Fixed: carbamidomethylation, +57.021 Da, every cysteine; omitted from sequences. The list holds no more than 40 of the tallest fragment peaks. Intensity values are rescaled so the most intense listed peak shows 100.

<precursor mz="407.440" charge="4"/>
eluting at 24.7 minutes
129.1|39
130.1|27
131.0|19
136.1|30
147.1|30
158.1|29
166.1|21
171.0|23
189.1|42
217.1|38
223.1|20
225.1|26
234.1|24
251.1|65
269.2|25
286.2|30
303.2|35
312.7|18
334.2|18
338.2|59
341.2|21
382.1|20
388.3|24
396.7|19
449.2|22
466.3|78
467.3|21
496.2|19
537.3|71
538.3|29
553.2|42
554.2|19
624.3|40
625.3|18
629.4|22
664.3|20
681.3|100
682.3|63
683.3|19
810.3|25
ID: MLHSCTSEGSAYRK - secure, 99%
Mods: only the fixed ones | Chemical formula: C66H107N21O23S2 | Bond coverage: 8 of 13 | Protein: Hepatocyte growth factor activator serine protease (Hgfac, Q9R098) | Taxon: Mus musculus | Measured neutral mass: 1625.731 Da
Ion assignments:
y1+: 147.1
y2+: 303.2
y3+: 466.3
y4+: 537.3
y4++: 269.2
y5+: 624.3
y5++: 312.7
y6+: 681.3
y6++: 341.2
y7+: 810.3
b3+: 382.1
y1-H2O+: 129.1
y2-NH3+: 286.2
y6-NH3+: 664.3
y7-H2O++: 396.7
a2+: 217.1
y8++ or y3-NH3+: 449.2
imm. Y: 136.1
y3+ M+1: 467.3
y4+ M+1: 538.3
y5+ M+1: 625.3

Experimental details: Species: Mus musculus. The digestion used trypsin. Low-resolution MS/MS; allow 0.5 m/z on fragment masses.